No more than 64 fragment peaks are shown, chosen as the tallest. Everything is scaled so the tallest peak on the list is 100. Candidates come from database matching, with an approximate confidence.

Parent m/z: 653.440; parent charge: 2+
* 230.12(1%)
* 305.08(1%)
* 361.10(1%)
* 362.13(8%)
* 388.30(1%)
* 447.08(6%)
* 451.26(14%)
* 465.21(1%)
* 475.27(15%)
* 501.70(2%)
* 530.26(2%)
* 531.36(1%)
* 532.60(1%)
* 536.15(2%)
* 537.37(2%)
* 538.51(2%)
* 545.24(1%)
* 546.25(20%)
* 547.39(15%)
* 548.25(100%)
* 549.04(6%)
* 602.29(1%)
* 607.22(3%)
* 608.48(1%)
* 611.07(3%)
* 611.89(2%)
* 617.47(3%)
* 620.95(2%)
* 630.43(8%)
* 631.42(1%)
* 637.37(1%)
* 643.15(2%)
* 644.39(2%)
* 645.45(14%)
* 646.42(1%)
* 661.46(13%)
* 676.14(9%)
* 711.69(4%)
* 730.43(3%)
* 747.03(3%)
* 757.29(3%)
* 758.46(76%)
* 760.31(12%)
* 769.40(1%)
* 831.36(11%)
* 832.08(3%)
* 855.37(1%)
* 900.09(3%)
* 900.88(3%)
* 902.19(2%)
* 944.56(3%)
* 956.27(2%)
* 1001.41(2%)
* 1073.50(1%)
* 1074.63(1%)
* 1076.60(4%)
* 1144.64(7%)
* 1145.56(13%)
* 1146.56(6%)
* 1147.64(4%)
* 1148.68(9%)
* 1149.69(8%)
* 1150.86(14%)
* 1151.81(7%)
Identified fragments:
362.13  b1
451.26  y1
475.27  b2
546.25  b3
548.25  y2
645.45  b4
646.42  b4 13C
661.46  y3
730.43  a5
758.46  b5
760.31  y4
831.36  y5
944.56  y6
Likeliest peptide: (itraq8)-GIAVIPK(itraq8) - near certain
Modifications: an iTRAQ 8-plex tag on the N-terminus and an iTRAQ 8-plex tag on K7; Calculated monoisotopic mass: 1304.8641 Da; Share of listed intensity explained: 61%; Bond coverage: 6 of 6; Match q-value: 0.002; Species: Saccharomyces cerevisiae; Stretches of unproven order: none

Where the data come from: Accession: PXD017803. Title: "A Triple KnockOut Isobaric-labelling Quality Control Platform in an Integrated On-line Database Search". The sample under study is from Saccharomyces cerevisiae. The protein sample was treated with trypsin for digestion. Method used for fragmentation: CID. The fragment scans are low resolution (about ±0.5 m/z).